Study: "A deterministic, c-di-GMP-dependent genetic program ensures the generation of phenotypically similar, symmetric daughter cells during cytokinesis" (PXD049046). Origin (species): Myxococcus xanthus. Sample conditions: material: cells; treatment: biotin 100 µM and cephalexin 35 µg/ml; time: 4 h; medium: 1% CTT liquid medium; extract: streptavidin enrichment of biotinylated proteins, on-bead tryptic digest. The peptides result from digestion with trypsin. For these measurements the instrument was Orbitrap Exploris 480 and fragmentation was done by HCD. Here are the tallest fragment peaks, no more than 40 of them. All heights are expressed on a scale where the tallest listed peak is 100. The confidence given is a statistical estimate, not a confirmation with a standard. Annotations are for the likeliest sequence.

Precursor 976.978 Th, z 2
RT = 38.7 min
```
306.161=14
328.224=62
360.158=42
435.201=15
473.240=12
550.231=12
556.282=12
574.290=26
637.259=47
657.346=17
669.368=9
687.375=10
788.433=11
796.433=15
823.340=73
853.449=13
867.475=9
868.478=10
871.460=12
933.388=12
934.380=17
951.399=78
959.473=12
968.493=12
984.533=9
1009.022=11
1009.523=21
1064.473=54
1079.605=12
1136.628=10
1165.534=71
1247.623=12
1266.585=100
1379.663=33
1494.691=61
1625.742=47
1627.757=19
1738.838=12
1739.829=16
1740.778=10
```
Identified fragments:
y2 306.161
y3 435.201
y4 550.231
y5 637.259
y6 823.340
y7 951.399
y8 1064.473
y9 1165.534
y10 1266.585
y11 1379.663
y12 1494.691
y13 1625.742
y14 1738.838
b3 328.224
b5 574.290
b6 687.375
b7 788.433
y7-H2O 933.388
y7-NH3 934.380
b5-H2O 556.282
b6-H2O 669.368
b8-H2O 871.460
b9-H2O 984.533
internal-LMD 360.158
internal-LLMD 473.240
y14 isotope 1739.829
Assignment: TLLMDLTTLQWSDEMR, probability 99%
Mods: none; Molecular formula: C84H137N21O28S2; Share of listed intensity explained: 83%; Cleavages seen: 13 of 15; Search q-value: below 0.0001; Protein: Glycerol kinase (glpK, Q1CXI5); Neutral mass: 1951.941 Da; Order taken from the database: T1-L2, M15-R16